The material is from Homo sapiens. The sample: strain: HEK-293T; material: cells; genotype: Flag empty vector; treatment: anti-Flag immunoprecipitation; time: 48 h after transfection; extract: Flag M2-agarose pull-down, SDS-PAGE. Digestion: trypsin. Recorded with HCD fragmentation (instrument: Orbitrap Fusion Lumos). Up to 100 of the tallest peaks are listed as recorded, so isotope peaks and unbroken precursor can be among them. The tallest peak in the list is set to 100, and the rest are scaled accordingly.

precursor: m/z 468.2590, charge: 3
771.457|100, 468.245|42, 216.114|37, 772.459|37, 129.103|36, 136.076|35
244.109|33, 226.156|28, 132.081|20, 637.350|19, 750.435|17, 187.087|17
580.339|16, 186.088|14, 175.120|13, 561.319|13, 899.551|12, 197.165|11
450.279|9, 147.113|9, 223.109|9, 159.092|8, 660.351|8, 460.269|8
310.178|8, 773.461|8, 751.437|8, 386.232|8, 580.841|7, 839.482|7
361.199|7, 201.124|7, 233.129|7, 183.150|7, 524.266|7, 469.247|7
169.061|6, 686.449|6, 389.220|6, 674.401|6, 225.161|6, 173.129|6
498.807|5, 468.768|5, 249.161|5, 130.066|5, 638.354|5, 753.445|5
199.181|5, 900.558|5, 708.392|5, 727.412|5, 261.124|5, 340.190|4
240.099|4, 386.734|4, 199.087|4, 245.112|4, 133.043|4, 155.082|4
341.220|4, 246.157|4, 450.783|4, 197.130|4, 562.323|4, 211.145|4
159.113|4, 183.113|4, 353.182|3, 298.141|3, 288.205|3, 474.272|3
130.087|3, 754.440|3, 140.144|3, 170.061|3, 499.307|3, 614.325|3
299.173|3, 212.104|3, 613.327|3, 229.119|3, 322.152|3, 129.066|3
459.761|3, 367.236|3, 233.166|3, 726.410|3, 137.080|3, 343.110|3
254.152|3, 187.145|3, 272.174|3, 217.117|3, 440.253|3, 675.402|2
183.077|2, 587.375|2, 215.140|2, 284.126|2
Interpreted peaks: 771.457 y6, 216.114 a2, 772.459 y6 13C, 136.076 Imm-Y, 244.109 b2, 226.156 internal-PK, 580.339 y9^2, 175.120 y1, 561.319 y4, 899.551 y7, 450.279 y7^2, 159.092 Imm-W, 460.269 y3, 773.461 y6 13C2, 386.232 y6^2, 580.841 y9^2 13C, 361.199 y2, 201.124 internal-TV, 233.129 internal-YP-28, 183.150 internal-PL-28, 389.220 internal-YPK, 674.401 y5, 173.129 internal-TV-28, 498.807 y8^2, 753.445 y6-18, 900.558 y7 13C, 261.124 internal-YP, 386.734 y6^2 13C, 245.112 b2 13C, 450.783 y7^2 13C, 197.130 internal-LT-18, 562.323 y4 13C, 211.145 internal-PL, 183.113 internal-TV-18, 499.307 y8^2 13C, 137.080 Imm-Y 13C, 187.145 internal-LT-28, 217.117 a2 13C, 675.402 y5 13C, 215.140 internal-LT
Proposed peptides:
1) GWYPKPLTVWR, near certain
Modifications: none | Molecular formula: C70H99N17O14 | Monoisotopic mass: 1401.7557 Da | Matched intensity: 55% | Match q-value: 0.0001 | Order not shown by the fragments: G1-W2